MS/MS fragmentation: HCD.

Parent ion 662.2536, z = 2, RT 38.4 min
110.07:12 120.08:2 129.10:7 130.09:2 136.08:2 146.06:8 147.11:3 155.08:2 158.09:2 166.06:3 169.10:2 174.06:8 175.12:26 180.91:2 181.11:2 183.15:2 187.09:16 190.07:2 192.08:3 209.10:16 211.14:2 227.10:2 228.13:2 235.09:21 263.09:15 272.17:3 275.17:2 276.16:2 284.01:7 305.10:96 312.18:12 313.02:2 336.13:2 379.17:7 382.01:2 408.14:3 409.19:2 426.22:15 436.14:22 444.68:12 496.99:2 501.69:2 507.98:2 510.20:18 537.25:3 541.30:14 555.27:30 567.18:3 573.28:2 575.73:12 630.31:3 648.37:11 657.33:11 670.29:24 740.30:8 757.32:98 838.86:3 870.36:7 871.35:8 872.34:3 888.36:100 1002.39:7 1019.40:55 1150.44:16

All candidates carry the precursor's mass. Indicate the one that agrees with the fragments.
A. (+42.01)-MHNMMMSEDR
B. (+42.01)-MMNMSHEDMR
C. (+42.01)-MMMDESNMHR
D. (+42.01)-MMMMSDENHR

(+42.01)-MMMMSDENHR, candidate D.

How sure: 0.99
Fragment matches: 110.07 -> Imm-H | 146.06 -> a1 | 158.09 -> y1-17 | 174.06 -> b1 | 175.12 -> y1 | 235.09 -> internal MM-28 | 263.09 -> internal MM | 305.10 -> b2 | 312.18 -> y2 | 379.17 -> y6^2 | 408.14 -> a3 | 409.19 -> y3-17 | 426.22 -> y3 | 436.14 -> b3 | 444.68 -> y7^2 | 501.69 -> y8-17^2 | 510.20 -> y8^2 | 537.25 -> y4-18 | 555.27 -> y4 | 567.18 -> b4 | 575.73 -> y9^2 | 670.29 -> y5 | 757.32 -> y6 | 870.36 -> y7-18 | 888.36 -> y7 | 1019.40 -> y8 | 1150.44 -> y9